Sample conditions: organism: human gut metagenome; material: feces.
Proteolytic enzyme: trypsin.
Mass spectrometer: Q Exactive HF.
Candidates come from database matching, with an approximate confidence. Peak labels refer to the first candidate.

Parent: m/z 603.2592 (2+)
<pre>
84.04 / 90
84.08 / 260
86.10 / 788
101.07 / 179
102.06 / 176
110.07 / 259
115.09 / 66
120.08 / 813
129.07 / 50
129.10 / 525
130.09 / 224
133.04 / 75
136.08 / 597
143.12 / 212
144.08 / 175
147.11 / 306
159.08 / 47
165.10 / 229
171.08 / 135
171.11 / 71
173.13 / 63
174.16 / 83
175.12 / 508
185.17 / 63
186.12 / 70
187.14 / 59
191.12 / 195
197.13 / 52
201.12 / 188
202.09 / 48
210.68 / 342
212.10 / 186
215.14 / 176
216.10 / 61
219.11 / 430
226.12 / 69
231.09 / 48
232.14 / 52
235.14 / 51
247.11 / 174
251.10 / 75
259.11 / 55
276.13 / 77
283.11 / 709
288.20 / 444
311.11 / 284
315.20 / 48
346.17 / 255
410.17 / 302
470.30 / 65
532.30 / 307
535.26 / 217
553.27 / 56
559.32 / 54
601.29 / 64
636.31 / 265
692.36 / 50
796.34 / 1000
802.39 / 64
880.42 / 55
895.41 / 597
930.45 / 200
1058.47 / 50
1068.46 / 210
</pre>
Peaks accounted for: 86.10 -> imm L/I, 133.04 -> imm C(cam), 136.08 -> imm Y, 175.12 -> y1, 247.11 -> b2-CH4SO, 283.11 -> a2, 288.20 -> y2, 311.11 -> b2, 346.17 -> b3-CH4SO, 410.17 -> b3, 535.26 -> y4, 636.31 -> y5, 796.34 -> y6, 895.41 -> y7, 1058.47 -> y8
Possible identities:
* M[Oxidation]YVC[Carbamidomethyl]TSC[Carbamidomethyl]LR (confident, 99%)
PTMs: oxidation on M1, carbamidomethylation on C4 and carbamidomethylation on C7; Chemical formula: C48H80N14O16S3; Calculated mass: 1204.5039 Da; Bonds covered: 7 of 8; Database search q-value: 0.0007; Precursor neutral mass: 1204.504 Da; Stretches of unproven order: S6-C7